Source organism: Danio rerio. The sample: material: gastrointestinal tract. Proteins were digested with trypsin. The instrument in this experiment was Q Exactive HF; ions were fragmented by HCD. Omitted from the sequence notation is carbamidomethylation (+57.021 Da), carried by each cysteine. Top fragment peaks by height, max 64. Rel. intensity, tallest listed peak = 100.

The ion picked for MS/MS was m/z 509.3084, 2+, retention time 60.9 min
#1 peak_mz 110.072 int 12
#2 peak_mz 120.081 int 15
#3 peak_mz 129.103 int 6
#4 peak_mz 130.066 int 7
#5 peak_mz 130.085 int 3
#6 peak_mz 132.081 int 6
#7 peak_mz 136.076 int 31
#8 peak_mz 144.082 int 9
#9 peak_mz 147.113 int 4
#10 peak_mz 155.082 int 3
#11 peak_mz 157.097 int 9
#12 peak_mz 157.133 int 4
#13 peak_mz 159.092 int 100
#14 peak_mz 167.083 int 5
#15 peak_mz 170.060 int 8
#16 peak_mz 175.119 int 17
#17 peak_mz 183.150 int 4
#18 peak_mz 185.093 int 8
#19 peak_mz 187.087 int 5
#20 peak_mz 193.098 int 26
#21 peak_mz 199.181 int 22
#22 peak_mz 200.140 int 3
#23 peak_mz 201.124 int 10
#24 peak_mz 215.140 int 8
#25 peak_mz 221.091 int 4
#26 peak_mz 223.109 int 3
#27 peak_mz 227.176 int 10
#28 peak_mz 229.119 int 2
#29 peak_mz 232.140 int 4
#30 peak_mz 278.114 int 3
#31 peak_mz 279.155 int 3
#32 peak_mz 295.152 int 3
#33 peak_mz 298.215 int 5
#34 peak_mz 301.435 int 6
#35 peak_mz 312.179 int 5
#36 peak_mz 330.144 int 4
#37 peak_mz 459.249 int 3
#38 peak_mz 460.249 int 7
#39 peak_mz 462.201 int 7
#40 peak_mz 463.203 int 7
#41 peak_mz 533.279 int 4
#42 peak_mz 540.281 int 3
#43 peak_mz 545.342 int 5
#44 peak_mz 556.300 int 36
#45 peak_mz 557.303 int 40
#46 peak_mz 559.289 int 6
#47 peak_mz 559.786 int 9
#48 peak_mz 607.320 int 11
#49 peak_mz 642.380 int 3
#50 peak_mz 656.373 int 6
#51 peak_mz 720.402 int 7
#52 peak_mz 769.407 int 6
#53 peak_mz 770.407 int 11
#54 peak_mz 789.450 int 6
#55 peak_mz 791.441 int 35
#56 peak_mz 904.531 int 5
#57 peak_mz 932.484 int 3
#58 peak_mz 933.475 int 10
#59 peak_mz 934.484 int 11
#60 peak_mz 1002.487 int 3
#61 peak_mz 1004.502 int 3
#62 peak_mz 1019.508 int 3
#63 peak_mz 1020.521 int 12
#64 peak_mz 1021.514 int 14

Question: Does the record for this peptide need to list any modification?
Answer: Modifications to report: none.

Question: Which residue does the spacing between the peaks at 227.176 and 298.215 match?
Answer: Gap of 71.039 observed, consistent with residue mass 71.037 for alanine (A).

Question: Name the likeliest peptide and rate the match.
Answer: IIAIFVEGR
P(correct): 99%

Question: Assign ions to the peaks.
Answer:
* 120.081 = imm F
* 175.119 = y1
* 199.181 = a2
* 227.176 = b2
* 232.140 = y2
* 298.215 = b3
* 460.249 = y4
* 607.320 = y5
* 720.402 = y6
* 791.441 = y7
* 904.531 = y8
Likely also present: GYWPSYNVPFHR [z=3] - b2 221.091, y2 312.179, y3 459.249, y4 556.300, y6 769.407, y8 1019.508